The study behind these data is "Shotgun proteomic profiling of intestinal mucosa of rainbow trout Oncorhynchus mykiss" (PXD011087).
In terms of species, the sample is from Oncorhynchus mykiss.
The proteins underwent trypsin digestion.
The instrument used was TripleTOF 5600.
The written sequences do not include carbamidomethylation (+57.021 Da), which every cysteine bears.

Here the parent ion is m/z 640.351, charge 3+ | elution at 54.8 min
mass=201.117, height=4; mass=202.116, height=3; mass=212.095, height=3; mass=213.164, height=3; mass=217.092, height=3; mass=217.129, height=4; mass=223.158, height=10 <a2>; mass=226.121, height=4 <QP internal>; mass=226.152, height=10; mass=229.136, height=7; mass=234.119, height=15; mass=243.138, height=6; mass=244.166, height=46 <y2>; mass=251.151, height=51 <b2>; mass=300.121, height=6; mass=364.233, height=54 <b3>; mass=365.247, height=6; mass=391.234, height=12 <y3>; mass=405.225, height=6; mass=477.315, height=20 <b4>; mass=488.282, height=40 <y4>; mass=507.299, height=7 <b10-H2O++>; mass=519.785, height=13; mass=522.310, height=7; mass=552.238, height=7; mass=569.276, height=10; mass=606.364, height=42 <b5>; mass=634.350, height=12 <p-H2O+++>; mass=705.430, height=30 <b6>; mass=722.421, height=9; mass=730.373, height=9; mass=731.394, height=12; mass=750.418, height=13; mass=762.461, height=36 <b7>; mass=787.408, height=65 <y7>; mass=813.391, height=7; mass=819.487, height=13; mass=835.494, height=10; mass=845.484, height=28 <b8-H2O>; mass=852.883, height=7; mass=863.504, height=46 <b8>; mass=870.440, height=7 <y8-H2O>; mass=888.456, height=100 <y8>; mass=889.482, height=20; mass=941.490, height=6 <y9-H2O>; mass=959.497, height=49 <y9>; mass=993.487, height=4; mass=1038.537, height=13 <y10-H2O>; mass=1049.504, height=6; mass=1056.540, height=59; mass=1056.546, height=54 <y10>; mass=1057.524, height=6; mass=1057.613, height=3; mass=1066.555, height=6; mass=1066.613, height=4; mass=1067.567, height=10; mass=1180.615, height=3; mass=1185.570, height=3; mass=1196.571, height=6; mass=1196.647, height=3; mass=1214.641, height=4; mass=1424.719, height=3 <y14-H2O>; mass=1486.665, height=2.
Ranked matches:
1. LHIIEVGTPATGNQPFPK - 99%
Formula: C88H139N23O25 | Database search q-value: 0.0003 | Order not shown by the fragments: L1-H2, G12-Q14, P17-K18